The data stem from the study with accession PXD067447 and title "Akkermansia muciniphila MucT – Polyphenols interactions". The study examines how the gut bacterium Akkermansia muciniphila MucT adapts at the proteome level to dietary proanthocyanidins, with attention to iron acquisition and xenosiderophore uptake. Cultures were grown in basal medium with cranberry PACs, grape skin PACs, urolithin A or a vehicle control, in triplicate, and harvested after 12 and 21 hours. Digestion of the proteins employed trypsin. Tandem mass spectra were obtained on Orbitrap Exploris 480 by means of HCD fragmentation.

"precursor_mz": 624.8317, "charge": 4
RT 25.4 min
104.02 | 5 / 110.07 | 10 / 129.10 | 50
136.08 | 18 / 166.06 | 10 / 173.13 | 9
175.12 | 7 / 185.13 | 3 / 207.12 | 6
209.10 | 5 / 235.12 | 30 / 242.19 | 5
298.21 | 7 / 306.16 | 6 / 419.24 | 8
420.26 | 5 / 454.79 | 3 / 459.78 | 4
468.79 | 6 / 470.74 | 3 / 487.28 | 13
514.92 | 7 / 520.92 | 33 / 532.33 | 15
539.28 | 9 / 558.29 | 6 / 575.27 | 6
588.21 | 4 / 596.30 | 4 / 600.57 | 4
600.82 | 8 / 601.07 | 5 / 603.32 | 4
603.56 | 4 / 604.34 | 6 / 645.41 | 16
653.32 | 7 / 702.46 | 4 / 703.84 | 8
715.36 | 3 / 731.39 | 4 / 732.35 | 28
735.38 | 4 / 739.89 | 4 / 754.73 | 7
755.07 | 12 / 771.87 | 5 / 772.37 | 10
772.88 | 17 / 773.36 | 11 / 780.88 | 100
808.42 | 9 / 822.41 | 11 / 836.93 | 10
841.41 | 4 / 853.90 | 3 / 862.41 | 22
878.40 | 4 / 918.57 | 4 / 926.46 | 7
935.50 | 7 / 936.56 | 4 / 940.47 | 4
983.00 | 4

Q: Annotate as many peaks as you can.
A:
780.88,y14++
520.92,y14+++
235.12,b2
732.35,y13++
862.41,y15++
136.08,immonium Y
645.41,b6
532.33,b5
487.28,y8++
755.07,y20+++ iso1
772.37,y14-NH3++
110.07,immonium H
600.82,y21++++ iso1
419.24,b4
703.84,y12++
754.73,y20+++
298.21,internal ALL
926.46,y16++
653.32,y11++
175.12,y1
306.16,b3
207.12,a2
575.27,y15+++
468.79,b8++
771.87,y14-H2O++
601.07,y21++++ iso2
242.19,internal LK
209.10,internal HA
596.30,y10++
936.56,b8
459.78,b8-H2O++
600.57,y21++++
588.21,internal PGTNCD
983.00,y17++
185.13,internal AL
853.90,y15-NH3++

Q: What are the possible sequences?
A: PHALLLKYPGTNCDVETERALR
Certainty: 99%
Another precursor seems to contribute: MKHMEAIVLSMTAKER/3 at m/z 625.66, with y5 604.34, y6 735.38, b7 841.41, y8 935.50, b8 940.47